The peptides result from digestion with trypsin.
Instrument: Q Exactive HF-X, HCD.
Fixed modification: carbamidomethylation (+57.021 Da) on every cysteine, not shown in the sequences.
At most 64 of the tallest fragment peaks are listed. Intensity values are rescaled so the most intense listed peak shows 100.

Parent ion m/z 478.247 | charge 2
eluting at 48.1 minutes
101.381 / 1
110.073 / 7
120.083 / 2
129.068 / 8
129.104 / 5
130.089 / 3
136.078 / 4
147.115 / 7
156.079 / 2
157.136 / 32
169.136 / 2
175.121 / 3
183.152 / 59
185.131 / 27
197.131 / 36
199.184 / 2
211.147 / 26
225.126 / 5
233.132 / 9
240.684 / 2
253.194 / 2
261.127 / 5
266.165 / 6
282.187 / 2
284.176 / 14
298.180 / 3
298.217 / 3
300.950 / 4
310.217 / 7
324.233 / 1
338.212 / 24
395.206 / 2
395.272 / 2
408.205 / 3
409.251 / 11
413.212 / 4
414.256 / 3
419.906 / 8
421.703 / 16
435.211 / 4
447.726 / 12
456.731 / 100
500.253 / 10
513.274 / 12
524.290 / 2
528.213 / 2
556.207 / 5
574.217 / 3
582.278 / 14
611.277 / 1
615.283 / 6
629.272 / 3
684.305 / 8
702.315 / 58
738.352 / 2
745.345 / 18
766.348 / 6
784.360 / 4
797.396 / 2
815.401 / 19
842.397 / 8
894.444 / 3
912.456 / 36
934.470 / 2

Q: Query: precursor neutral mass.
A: The value is 954.479 Da, the product of (m/z − 1.00728) and 2.

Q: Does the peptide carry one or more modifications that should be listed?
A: No, none to report.

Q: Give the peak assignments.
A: y1 +R 175.12, y3 +ME 435.21, y4 +F 582.28, y5 +Y 745.35, y6 +P 842.40, y6^2+ 421.70, b2 +LP 211.15, a2 183.15, F immonium 120.08, Y immonium 136.08

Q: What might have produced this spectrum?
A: LPYFMER 95%